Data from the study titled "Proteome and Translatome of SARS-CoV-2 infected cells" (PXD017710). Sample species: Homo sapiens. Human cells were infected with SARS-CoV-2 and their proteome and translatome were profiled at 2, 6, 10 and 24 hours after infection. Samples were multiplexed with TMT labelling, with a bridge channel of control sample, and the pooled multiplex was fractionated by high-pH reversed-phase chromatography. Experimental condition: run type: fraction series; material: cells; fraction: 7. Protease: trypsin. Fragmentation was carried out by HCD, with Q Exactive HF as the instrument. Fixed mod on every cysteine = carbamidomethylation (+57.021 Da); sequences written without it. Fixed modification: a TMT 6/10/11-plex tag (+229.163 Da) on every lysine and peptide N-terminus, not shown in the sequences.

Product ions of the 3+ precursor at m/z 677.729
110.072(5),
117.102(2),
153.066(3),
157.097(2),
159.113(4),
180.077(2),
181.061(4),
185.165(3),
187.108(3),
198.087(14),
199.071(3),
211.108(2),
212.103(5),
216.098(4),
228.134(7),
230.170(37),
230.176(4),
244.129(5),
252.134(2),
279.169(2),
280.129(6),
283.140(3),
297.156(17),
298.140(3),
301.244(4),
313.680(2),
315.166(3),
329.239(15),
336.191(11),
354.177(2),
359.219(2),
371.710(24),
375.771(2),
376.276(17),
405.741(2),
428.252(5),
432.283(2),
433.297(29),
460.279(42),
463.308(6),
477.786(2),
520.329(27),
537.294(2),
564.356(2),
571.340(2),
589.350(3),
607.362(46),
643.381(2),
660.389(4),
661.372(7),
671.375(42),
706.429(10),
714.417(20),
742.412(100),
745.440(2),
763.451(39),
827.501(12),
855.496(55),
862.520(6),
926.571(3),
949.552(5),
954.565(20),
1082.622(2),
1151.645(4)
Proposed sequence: VMPNAIVQSVGVSSGK - 99%
Chemical formula: C83[13C]8H157N21[15N]2O26S
Calculated mass: 2030.1600 Da
Cleavages seen: 14 of 15
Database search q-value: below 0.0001
From protein: Apoptosis-inducing factor 1, mitochondrial (AIFM1, O95831)
Residues: 363-378
Fragment ions:
110.072(5) = ?,
117.102(2) = ?,
153.066(3) = ?,
157.097(2) = internal VG,
159.113(4) = internal SV-CO,
180.077(2) = ?,
181.061(4) = ?,
185.165(3) = ?,
187.108(3) = internal SV,
198.087(14) = internal QS-H2O,
199.071(3) = ?,
211.108(2) = ?,
212.103(5) = internal PN,
216.098(4) = internal QS,
228.134(7) = internal VQ,
230.170(37) = tag ion,
230.176(4) = ?,
244.129(5) = internal SVG,
252.134(2) = ?,
279.169(2) = ?,
280.129(6) = ?,
283.140(3) = internal PNA,
297.156(17) = internal VQS-H2O,
298.140(3) = ?,
301.244(4) = a1+,
313.680(2) = ?,
315.166(3) = internal VQS,
329.239(15) = b1+,
336.191(11) = ?,
354.177(2) = ?,
359.219(2) = ?,
371.710(24) = ?,
375.771(2) = ?,
376.276(17) = y1+,
405.741(2) = ?,
428.252(5) = internal IVQS,
432.283(2) = a2+,
433.297(29) = y2+,
460.279(42) = b2+,
463.308(6) = ?,
477.786(2) = ?,
520.329(27) = y3+,
537.294(2) = ?,
564.356(2) = ?,
571.340(2) = ?,
589.350(3) = y4-H2O+,
607.362(46) = y4+,
643.381(2) = a4+,
660.389(4) = ?,
661.372(7) = ?,
671.375(42) = b4+,
706.429(10) = y5+,
714.417(20) = a5+,
742.412(100) = b5+,
745.440(2) = y6-H2O+,
763.451(39) = y6+,
827.501(12) = a6+,
855.496(55) = b6+,
862.520(6) = y7+,
926.571(3) = a7+,
949.552(5) = y8+,
954.565(20) = b7+,
1082.622(2) = b8+,
1151.645(4) = b9-H2O+